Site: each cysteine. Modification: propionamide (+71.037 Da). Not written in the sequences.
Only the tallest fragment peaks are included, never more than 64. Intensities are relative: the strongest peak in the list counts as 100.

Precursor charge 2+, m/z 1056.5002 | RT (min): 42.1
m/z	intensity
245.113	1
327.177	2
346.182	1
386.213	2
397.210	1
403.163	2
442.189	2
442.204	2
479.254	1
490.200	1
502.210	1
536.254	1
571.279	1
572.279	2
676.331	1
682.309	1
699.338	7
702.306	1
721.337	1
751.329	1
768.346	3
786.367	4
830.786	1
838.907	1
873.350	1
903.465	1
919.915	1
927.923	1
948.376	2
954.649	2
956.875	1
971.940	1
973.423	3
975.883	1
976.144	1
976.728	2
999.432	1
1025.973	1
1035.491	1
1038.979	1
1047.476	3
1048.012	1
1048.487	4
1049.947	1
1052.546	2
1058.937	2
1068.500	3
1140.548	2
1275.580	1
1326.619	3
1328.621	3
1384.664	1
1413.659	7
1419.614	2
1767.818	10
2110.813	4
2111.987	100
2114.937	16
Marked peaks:
- 386.213: y3
- 571.279: b6
- 682.309: b7-NH3
- 699.338: b7
- 768.346: b8-H2O
- 786.367: b8
- 927.923: y17++
- 1047.476: precursor-H2O++
- 1140.548: b12
- 1326.619: y12
- 1413.659: y13
- 1767.818: y16
- 2111.987: precursor
Ranking:
#1 GLSSPEQSPGTVEENVDNPR, 90%
Modified residues: none
Explained intensity: 62%
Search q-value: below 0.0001
Precursor neutral mass: 2110.986 Da
Order taken from the database: G1-S3, P5-E6, P9-V12, E13-D17, N18-R20

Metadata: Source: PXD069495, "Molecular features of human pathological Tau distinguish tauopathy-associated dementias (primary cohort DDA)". The sample was prepared from Homo sapiens. The peptides result from digestion with trypsin. Run on timsTOF Pro.